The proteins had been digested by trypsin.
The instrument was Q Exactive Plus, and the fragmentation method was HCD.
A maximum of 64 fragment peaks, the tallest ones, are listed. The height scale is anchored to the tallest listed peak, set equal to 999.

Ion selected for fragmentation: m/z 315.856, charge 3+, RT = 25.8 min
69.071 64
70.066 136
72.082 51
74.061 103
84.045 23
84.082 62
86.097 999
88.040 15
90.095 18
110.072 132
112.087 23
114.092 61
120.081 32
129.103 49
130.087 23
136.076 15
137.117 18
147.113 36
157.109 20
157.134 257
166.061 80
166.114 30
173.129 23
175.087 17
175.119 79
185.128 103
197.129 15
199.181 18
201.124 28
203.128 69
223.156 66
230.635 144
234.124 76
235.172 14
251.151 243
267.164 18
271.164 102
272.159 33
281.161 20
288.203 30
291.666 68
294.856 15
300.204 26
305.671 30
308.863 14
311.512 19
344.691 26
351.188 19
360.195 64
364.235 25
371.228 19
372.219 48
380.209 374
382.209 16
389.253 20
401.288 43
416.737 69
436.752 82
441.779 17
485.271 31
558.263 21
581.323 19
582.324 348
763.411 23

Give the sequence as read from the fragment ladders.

The precursor at m/z 315.856 with charge 3+ has a neutral mass of 944.546 Da.

Beginning at water plus a proton (19.018), read the y ions from the C-terminus:
y1 185.128: +166.110 = R(+10.01)
y2 272.159: +87.031 = S
y3 371.228: +99.069 = V
y4 485.271: +114.043 = N
y5 582.324: +97.053 = P
Whole peptide (MH+) minus the last y ion: 363.23 = a gap that this step does not resolve

Together the steps give <363.23>PNVSR[Label:13C(6)15N(4)], with each open stretch written as its mass.

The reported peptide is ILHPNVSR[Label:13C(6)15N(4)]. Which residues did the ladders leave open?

The gap of 363.23 is ILH, calculated 363.227.
Peptide mass: 944.543 Da (calculated).

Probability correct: 99%
Peak identities: 70.066 (imm(P)); 72.082 (imm(V)); 86.097 (imm(L/I)); 110.072 (imm(H)); 185.128 (y1); 199.181 (a2); 223.156 (internal-LH-CO); 251.151 (internal-LH); 272.159 (y2); 291.666 (y5^2); 351.188 (y6-H2O^2); 360.195 (y6^2); 364.235 (b3); 371.228 (y3); 416.737 (y7^2); 485.271 (y4); 582.324 (y5)